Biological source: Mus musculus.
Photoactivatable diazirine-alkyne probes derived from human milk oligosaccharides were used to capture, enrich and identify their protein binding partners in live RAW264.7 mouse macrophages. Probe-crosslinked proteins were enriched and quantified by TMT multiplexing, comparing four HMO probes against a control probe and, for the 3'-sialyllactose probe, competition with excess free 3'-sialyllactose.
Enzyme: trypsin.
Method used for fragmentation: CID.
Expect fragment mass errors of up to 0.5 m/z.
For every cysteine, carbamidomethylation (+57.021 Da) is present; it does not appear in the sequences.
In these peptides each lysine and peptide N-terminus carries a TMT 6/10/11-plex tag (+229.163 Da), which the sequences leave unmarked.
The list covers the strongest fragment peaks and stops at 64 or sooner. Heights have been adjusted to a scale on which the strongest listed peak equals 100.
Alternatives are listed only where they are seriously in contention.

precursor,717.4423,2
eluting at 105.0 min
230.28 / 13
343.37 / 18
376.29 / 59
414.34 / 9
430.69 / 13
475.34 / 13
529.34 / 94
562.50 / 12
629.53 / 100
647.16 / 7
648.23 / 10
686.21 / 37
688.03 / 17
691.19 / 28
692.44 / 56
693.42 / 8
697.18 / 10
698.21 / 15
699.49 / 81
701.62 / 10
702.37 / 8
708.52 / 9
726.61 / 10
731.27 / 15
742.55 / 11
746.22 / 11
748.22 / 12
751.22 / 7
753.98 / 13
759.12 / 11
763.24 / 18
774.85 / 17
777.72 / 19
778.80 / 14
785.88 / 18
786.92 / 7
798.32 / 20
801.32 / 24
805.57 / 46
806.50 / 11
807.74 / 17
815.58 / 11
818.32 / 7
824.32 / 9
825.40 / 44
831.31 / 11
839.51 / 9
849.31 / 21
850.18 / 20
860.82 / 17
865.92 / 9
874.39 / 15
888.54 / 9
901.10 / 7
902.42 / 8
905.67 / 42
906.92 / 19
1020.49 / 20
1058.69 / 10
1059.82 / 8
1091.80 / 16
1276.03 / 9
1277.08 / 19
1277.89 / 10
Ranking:
1. IADYLPGVK - 0.99
Modified residues: only the fixed ones | Mass error: +0.3 ppm | Cleavages seen: 8 of 8 | Protein's organism: Mus musculus | Observed mass: 1432.870 Da | Residues the ladder does not order: none
Explained peaks: 343.37 [b1], 376.29 [y1], 414.34 [b2], 475.34 [y2], 529.34 [b3], 629.53 [y4], 692.44 [b4], 693.42 [b4+i], 708.52 [p-H2O(2+)], 742.55 [y5], 805.57 [b5], 806.50 [b5+i], 902.42 [b6], 905.67 [y6], 1058.69 [b8], 1059.82 [b8+i], 1091.80 [y8]